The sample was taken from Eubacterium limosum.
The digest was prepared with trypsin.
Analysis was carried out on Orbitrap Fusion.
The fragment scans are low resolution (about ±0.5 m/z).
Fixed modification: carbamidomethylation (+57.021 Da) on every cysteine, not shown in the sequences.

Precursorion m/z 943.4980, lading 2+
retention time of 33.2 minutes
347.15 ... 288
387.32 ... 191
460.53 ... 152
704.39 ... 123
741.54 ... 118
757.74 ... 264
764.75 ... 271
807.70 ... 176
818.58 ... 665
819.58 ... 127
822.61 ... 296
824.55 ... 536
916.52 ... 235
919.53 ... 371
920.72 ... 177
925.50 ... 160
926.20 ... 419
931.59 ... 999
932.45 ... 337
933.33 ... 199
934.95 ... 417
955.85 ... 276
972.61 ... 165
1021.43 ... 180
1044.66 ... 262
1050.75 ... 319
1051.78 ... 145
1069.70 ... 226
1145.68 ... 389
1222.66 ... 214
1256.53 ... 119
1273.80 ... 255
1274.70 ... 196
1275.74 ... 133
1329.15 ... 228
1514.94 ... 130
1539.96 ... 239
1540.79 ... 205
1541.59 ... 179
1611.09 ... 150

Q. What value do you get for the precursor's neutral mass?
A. First m/z − 1.00728, then × 2: 1884.981 Da.

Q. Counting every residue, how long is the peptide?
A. 16 residues in total.

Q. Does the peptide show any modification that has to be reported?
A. No, none to report.

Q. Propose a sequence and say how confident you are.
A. ELELQQTLLNDEIATR (0.99)

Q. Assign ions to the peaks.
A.
* 931.59 = y(8)+
* 818.58 = y(7)+
* 824.55 = b(7)-H2O+
* 934.95 = precursor-H2O++
* 1145.68 = y(10)+
* 932.45 = y(8)+ isotope
* 1050.75 = b(9)-H2O+
* 822.61 = y(14)++
* 347.15 = y(3)+
* 955.85 = b(8)+
* 1044.66 = y(9)+
* 1273.80 = y(11)+
* 1539.96 = b(13)+
* 1540.79 = b(13)+ isotope
* 1274.70 = y(11)+ isotope
* 460.53 = y(4)+
* 1611.09 = b(14)+
* 1051.78 = b(9)-H2O+ isotope
* 1514.94 = y(13)+
* 819.58 = y(7)+ isotope
* 704.39 = y(6)+
* 741.54 = b(6)+

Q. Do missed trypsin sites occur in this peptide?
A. Missed cleavages: none.

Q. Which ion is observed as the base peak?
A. The ion at m/z 931.59 is y(8)+, corresponding to the last 8 residues (LNDEIATR), charge 1+.